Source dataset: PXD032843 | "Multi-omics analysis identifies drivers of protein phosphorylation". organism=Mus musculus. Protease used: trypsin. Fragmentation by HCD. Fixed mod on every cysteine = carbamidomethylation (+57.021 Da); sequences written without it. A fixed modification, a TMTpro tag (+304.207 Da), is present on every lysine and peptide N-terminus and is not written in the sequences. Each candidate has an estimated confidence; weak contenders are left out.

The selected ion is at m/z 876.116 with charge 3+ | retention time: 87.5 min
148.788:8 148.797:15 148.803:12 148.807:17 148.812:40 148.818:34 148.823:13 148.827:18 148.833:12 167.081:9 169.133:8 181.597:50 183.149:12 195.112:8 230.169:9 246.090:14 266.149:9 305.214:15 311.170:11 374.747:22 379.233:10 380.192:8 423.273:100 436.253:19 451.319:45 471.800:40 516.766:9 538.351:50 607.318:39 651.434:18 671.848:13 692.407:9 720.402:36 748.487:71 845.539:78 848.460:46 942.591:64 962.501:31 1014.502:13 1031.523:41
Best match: MGNLQNS[+79.9663]PVNMNPPPLSK, almost certain
Calculated monoisotopic mass: 2625.3305 Da
Explained intensity: 70%
Bond coverage: 11 of 17
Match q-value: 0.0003
Source protein: Nuclear receptor coactivator 2 (Ncoa2, Q61026)
Protein's organism: Mus musculus
What each peak is: 195.112 = internal PP; 246.090 = internal NM; 305.214 = intact tag; 311.170 = internal PVN; 374.747 = y4(2+); 423.273 = y5(2+); 436.253 = b1; 451.319 = y1; 471.800 = y6(2+); 538.351 = y2; 607.318 = b3; 651.434 = y3; 692.407 = a4; 720.402 = b4; 748.487 = y4; 845.539 = y5; 848.460 = b5; 942.591 = y6; 962.501 = b6; 1031.523 = b7-H3PO4